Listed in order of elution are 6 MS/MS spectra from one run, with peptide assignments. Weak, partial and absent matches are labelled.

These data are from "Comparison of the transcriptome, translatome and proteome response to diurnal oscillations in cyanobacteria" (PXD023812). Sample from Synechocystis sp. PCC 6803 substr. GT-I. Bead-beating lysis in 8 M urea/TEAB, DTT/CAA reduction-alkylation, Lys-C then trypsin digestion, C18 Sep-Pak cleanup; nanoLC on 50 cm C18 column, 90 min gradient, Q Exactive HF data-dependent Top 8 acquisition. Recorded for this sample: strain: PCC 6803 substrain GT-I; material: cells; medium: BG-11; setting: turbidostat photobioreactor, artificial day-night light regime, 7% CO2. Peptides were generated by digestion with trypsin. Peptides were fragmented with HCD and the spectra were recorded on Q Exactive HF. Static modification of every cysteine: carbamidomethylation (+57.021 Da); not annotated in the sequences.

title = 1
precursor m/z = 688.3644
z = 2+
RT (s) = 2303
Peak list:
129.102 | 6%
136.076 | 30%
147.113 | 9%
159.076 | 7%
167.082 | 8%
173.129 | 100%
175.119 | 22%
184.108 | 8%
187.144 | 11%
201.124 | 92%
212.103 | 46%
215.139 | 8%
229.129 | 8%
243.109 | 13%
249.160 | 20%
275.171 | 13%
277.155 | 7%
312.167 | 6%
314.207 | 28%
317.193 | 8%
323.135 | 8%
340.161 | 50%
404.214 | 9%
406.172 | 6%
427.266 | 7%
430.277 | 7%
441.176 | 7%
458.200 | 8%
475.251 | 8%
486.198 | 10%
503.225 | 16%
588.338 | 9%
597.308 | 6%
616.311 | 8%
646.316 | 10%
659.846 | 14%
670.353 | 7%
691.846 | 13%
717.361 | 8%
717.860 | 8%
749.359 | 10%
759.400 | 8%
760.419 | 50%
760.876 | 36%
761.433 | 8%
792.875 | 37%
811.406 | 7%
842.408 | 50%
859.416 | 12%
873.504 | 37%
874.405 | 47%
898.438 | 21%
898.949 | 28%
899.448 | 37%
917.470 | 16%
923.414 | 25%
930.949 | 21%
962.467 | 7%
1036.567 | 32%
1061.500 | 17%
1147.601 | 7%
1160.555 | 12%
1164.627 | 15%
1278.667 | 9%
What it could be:
1. PNQYIATLAEGAK	very strong, 99%
Calculated monoisotopic mass: 1374.7143 Da
Specificity: one end was not made by the enzyme
Explained peaks: {"y2-NH3": 201.124, "y8": 760.419, "b3": 340.161, "b2": 212.103, "y9": 873.504, "y10": 1036.567, "Y immonium": 136.076, "b4": 503.225, "y11": 1164.627, "y3": 275.171, "b4-NH3": 486.198, "y6": 588.338, "y12": 1278.667, "y1": 147.113, "y4": 404.214, "y5": 475.251, "a2": 184.108, "b5": 616.311, "b3-NH3": 323.135, "y11-NH3": 1147.601, "a3": 312.167, "internal-NQY": 406.172, "y1-H2O": 129.102}

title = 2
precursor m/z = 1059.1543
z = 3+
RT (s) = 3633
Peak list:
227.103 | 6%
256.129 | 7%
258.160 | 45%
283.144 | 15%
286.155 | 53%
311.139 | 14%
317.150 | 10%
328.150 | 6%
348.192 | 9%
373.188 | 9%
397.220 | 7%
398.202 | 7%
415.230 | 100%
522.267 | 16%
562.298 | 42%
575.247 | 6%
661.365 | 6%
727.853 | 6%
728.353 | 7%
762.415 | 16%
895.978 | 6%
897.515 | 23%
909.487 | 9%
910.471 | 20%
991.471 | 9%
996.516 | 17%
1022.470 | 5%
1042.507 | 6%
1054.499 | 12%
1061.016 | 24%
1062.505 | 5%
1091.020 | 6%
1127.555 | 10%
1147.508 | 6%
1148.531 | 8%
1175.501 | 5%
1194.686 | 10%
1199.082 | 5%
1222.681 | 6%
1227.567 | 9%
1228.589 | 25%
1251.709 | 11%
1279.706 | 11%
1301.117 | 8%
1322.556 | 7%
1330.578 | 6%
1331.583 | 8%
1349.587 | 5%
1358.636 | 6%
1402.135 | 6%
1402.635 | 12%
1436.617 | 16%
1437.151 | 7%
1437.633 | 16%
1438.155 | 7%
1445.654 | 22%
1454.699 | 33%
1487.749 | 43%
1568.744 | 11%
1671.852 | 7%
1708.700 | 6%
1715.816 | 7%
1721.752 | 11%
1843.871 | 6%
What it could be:
1. VWSSDFGTN(deam)SIHQFNPETMSFTVFPGNK	strong, 90%
Calculated monoisotopic mass: 3174.4393 Da
Explained peaks: {"y4": 415.230, "b2": 286.155, "a2": 258.160, "y5": 562.298, "y13": 1454.699, "y11": 1228.589, "y26 2+": 1445.654, "y9": 996.516, "y7": 762.415, "y25 2+ isotope": 1402.635, "b15": 1721.752, "y14": 1568.744, "y10": 1127.555, "internal-FTV": 348.192, "b3": 373.188, "y8": 909.487, "y22 2+": 1227.567, "y23 2+": 1301.117, "y20 2+": 1148.531, "y4-NH3": 398.202, "y13 2+ isotope": 728.353, "y4-H2O": 397.220, "y15": 1715.816, "y26-NH3 2+": 1437.151, "y16": 1843.871, "y19 2+": 1091.020, "y13 2+": 727.853, "b5": 575.247, "y6": 661.365, "internal-PE": 227.103, "y25 2+": 1402.135, "internal-PET": 328.150, "y24 2+": 1358.636}

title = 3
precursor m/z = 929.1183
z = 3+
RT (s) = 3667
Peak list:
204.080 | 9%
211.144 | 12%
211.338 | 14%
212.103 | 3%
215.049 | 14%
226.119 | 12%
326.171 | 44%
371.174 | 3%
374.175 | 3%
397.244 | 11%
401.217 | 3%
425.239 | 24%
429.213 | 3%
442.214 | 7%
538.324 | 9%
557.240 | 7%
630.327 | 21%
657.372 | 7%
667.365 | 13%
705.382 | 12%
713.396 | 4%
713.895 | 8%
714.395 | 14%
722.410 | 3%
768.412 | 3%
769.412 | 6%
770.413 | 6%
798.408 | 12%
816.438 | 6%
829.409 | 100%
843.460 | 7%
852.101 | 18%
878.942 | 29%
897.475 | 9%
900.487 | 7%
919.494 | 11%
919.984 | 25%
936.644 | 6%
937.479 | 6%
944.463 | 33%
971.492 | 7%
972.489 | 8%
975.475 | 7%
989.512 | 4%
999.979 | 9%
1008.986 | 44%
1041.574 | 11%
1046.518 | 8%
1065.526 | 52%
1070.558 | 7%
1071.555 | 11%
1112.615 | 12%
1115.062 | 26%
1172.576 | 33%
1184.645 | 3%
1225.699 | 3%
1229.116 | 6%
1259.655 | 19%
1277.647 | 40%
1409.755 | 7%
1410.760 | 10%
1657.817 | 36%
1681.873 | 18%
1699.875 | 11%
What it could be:
1. ACPLDVLEMVPWDGCK(me)AAQIASSPR	very weak, 35%
Explained peaks: {"y15 2+": 829.409, "y19 2+": 1065.526, "internal-PLD": 326.171, "y18 2+": 1008.986, "y23 2+": 1277.647, "y15": 1657.817, "y17 2+": 944.463, "y21 2+": 1172.576, "y16 2+": 878.942, "y20 2+": 1115.062, "internal-PLDV": 425.239, "y12 2+": 630.327, "y12": 1259.655, "y23 3+": 852.101, "internal-PLDVLE": 667.365, "internal-PL": 211.144, "y18-H2O 2+": 999.979, "a2": 204.080, "internal-PLDVL": 538.324, "y9": 900.487, "b4": 442.214, "b5": 557.240, "y22 2+": 1229.116, "internal-CPL": 371.174, "y4-NH3": 429.213, "internal-LEM": 374.175}

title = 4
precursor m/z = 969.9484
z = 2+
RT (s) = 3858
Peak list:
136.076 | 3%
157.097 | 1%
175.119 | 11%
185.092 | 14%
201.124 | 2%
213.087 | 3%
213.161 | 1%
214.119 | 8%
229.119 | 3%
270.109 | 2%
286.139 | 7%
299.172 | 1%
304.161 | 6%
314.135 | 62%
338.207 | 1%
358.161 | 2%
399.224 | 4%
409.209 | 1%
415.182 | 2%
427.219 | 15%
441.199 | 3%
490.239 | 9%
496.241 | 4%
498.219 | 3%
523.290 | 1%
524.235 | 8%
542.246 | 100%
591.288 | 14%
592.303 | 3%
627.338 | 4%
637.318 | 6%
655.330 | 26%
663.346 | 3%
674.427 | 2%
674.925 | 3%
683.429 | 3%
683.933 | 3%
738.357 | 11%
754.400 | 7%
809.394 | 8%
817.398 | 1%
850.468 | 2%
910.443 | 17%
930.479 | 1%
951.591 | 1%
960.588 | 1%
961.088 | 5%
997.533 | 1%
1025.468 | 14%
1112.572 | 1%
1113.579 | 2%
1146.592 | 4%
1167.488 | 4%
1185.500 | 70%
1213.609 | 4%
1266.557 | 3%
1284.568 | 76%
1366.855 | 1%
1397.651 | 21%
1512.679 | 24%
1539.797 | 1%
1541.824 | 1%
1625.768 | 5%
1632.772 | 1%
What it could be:
1. (+26)-TGELDIVCDTAFTWER	strong, 85%
Calculated monoisotopic mass: 1937.8829 Da
Explained peaks: {"b5": 542.246, "y10": 1284.568, "y9": 1185.500, "b3": 314.135, "b6": 655.330, "y12": 1512.679, "y11": 1397.651, "y7": 910.443, "b4": 427.219, "y8": 1025.468, "b2": 185.092, "y4": 591.288, "y5": 738.357, "y1": 175.119, "y3": 490.239, "b5-H2O": 524.235, "y6": 809.394, "a3": 286.139, "b7": 754.400, "y2": 304.161, "b6-H2O": 637.318, "y13": 1625.768, "y9-H2O": 1167.488, "a4": 399.224, "a6": 627.338, "internal-LD": 229.119, "y10-H2O": 1266.557, "internal-ELD": 358.161, "internal-GELD": 415.182, "internal-LD-CO": 201.124, "a2": 157.097, "internal-IV": 213.161, "b4-H2O": 409.209}

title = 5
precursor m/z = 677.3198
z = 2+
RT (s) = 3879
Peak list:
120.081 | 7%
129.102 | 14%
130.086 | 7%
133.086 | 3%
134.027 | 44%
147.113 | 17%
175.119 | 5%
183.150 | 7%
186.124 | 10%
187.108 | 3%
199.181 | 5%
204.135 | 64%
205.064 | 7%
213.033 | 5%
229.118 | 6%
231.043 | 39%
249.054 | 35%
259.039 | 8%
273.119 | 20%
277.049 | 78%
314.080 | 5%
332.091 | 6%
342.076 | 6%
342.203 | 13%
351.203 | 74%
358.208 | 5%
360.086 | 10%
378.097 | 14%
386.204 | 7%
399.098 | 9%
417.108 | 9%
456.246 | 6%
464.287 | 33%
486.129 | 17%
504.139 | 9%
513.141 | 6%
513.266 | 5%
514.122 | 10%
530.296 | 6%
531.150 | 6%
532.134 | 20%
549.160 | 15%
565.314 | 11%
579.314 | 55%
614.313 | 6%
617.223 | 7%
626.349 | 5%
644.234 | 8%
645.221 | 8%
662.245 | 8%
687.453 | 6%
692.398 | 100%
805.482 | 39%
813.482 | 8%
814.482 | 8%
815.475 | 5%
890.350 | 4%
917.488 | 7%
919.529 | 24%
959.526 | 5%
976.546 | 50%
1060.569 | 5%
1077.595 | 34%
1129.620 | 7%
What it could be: no reliable match

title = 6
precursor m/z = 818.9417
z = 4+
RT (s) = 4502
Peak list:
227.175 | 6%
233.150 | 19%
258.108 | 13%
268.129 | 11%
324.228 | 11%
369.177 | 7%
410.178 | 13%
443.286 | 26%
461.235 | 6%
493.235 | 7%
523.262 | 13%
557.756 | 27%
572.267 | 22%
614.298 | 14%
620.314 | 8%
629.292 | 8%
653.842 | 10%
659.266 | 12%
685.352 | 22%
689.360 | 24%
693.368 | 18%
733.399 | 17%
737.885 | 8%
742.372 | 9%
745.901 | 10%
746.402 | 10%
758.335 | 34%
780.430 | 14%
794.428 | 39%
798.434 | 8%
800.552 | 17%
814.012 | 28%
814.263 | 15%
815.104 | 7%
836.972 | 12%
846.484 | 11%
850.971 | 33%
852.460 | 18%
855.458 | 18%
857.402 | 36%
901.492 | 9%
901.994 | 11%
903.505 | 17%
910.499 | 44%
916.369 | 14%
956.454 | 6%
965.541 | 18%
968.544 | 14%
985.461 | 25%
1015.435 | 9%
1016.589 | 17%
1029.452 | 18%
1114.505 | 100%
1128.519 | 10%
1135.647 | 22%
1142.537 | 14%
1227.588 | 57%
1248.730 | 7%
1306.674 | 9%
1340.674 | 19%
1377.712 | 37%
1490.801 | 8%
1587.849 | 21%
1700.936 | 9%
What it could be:
1. VVWDEEVQELILPSTTGQLGILSNHAPLLT	strong, 90%
Calculated monoisotopic mass: 3271.7340 Da
Specificity: one end was not made by the enzyme
Explained peaks: {"b9": 1114.505, "b10": 1227.588, "y18 2+": 910.499, "b7": 857.402, "b6": 758.335, "y4": 443.286, "b8": 985.461, "internal-PSTTGQ": 572.267, "y11": 1135.647, "y2": 233.150, "b11": 1340.674, "y8": 852.460, "y9": 965.541, "internal-SNHA": 410.178, "internal-ILP": 324.228, "y18-NH3 2+": 901.994, "y18-H2O 2+": 901.492, "b5": 629.292, "y12": 1248.730}